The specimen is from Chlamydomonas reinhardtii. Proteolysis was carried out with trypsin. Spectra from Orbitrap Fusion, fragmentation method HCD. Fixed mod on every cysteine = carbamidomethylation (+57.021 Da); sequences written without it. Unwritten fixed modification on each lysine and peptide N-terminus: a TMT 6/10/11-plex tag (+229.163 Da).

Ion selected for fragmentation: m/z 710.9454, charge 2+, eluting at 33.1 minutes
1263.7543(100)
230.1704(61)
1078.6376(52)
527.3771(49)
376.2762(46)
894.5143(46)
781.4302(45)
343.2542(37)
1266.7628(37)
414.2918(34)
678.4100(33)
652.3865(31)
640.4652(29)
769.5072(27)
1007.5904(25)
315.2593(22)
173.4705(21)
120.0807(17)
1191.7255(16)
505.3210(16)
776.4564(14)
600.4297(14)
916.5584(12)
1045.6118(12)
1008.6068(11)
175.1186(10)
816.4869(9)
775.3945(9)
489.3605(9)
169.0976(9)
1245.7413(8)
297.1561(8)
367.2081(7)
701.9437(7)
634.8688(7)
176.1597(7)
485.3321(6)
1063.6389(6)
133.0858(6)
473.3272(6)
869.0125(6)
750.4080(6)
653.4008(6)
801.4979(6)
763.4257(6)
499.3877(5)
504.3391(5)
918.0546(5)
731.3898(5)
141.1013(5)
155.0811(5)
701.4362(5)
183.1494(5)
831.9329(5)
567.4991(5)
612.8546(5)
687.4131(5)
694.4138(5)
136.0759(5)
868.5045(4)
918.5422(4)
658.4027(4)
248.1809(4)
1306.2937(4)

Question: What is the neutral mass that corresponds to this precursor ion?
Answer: 1419.876 Da, obtained as 2 × (m/z − 1.00728).

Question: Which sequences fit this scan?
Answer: LALIEFEK
Conf.: 99%
Could also be: none close

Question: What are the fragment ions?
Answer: tag ion (230.1704), y7 (1078.6376), b3 (527.3771), y1 (376.2762), y5 (894.5143), y4 (781.4302), b1 (343.2542), b2 (414.2918), y3 (652.3865), b4 (640.4652), b5 (769.5072), y6 (1007.5904), a1 (315.2593), imm(F) (120.0807), y2 (505.3210), b7 (1045.6118), prec-H2O^2 (701.9437), y4-H2O (763.4257), a3 (499.3877)